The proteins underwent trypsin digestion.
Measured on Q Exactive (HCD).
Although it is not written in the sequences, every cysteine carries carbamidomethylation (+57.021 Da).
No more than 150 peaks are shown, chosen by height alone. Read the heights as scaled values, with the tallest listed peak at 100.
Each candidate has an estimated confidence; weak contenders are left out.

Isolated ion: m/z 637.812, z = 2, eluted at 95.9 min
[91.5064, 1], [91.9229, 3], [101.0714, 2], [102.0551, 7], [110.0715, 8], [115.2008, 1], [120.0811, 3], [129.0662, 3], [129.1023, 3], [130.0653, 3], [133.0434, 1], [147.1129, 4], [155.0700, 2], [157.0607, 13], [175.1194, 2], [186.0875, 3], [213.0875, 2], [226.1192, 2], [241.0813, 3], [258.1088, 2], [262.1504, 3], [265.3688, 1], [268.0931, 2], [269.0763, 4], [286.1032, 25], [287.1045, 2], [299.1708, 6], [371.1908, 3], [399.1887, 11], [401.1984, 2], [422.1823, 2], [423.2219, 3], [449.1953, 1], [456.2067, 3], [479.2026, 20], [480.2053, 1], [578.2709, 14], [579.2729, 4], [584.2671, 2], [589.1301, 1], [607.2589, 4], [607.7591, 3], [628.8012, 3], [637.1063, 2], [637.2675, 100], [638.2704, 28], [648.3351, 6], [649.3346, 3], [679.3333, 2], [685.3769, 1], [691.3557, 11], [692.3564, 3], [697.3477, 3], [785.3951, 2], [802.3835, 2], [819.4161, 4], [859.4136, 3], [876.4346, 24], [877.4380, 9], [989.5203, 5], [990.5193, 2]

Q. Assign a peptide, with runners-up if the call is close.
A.
#1 (+27.99)-QEIGQIVGCSR, high

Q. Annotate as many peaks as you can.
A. 286.1032 [b2], 876.4346 [y8], 479.2026 [y4], 578.2709 [y5], 157.0607 [b1], 399.1887 [b3], 691.3557 [y6], 877.4380 [y8 13C], 102.0551 [imm. E], 299.1708 [int. IGQ], 989.5203 [y9], 819.4161 [y7], 269.0763 [b2-NH3], 579.2729 [y5 13C], 628.8012 [precursor-H2O++], 371.1908 [a3], 129.0662 [a1], 697.3477 [b6], 262.1504 [y2], 186.0875 [int. GQ], 692.3564 [y6 13C], 859.4136 [y8-NH3], 456.2067 [b4], 101.0714 [imm. Q], 268.0931 [b2-H2O], 258.1088 [a2], 422.1823 [y3], 287.1045 [b2 13C], 584.2671 [b5], 990.5193 [y9 13C], 802.3835 [y7-NH3], 175.1194 [y1], 133.0434 [imm. C(cam)], 480.2053 [y4 13C]

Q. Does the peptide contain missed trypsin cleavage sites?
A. The peptide contains none.

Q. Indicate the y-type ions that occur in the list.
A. y1, y2, y3, y4, y5, y6, y7, y8 and y9.